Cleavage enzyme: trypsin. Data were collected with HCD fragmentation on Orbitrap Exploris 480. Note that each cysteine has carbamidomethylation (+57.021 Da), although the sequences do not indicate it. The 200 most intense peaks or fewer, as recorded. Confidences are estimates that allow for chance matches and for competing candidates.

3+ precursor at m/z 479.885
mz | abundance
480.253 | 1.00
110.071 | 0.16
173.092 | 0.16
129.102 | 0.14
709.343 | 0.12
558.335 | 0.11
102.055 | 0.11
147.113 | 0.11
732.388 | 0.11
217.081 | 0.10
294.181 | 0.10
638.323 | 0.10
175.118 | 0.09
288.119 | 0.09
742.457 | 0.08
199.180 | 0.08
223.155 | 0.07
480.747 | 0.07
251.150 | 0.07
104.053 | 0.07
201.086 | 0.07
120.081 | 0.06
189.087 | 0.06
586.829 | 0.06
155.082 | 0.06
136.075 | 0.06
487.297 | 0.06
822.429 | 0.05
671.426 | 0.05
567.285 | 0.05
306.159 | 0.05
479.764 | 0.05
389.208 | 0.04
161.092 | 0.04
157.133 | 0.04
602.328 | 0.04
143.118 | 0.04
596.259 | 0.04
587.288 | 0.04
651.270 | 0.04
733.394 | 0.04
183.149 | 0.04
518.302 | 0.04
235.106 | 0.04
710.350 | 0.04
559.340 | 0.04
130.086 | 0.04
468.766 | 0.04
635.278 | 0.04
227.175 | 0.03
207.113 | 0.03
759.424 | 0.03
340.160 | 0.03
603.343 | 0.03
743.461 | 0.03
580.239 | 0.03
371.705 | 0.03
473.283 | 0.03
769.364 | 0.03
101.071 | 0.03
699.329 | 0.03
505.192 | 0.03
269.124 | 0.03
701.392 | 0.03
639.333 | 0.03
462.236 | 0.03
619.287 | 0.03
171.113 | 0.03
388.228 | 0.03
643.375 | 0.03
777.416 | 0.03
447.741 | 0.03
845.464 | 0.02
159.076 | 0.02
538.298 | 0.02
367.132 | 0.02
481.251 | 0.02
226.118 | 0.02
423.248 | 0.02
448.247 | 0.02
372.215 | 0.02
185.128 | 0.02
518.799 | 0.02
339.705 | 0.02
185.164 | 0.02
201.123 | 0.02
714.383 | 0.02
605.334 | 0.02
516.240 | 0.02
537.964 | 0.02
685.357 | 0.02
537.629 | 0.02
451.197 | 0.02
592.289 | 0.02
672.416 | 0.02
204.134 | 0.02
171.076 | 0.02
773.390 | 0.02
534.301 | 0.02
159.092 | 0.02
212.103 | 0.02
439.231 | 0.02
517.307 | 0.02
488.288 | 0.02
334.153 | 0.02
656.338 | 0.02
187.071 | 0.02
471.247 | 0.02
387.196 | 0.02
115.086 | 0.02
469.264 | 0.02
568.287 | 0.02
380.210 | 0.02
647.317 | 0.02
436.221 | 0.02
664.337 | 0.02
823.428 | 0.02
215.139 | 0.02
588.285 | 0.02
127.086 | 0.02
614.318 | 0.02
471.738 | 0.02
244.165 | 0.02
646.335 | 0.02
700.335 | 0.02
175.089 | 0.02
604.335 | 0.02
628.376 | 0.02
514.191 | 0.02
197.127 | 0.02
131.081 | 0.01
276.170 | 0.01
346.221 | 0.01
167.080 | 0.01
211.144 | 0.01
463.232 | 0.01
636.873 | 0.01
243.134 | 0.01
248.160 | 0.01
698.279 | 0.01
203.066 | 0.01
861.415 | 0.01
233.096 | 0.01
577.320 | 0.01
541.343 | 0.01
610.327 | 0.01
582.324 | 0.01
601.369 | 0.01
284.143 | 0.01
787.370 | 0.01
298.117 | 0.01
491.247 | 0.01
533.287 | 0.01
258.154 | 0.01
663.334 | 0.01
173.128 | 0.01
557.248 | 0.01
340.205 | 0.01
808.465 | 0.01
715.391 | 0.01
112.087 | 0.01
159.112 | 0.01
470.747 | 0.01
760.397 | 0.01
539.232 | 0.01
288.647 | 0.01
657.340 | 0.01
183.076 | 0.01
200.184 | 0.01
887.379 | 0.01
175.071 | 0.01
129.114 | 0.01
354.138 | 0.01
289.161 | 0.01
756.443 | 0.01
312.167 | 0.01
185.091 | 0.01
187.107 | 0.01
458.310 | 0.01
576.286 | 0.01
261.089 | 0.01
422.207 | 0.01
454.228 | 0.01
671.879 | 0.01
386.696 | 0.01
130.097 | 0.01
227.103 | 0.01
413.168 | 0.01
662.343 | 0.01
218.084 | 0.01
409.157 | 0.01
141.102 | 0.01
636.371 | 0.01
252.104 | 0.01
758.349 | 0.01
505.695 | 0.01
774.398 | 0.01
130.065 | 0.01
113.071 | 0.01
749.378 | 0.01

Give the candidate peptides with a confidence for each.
{"EALRDAMAEEM(+15.99)R": "98%"}

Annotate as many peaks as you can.
- a2, 173.09
- a1, 102.06
- b6-H2O, 638.32
- y1, 175.12
- immonium M, 104.05
- b2, 201.09
- b5-H2O, 567.29
- y10-CH4SO++, 587.29
- y5, 651.27
- y4, 580.24
- b7-H2O, 769.36
- y10++, 619.29
- y4-CH4SO, 516.24
- y3, 451.20
- b6, 656.34
- y3-CH4SO, 387.20
- b5-H2O 13C, 568.29
- b7, 787.37
- y2-CH4SO, 258.15
- immonium R-NH3, 112.09
- b6 13C, 657.34
- b2-H2O, 183.08
- immonium R, 129.11

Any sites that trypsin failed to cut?
It contains 1, located after R4.

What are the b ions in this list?
b2, b6 and b7.

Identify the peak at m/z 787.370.
The identity of the m/z 787.370 peak is b7: the first 7 residues (EALRDAM), charge 1+.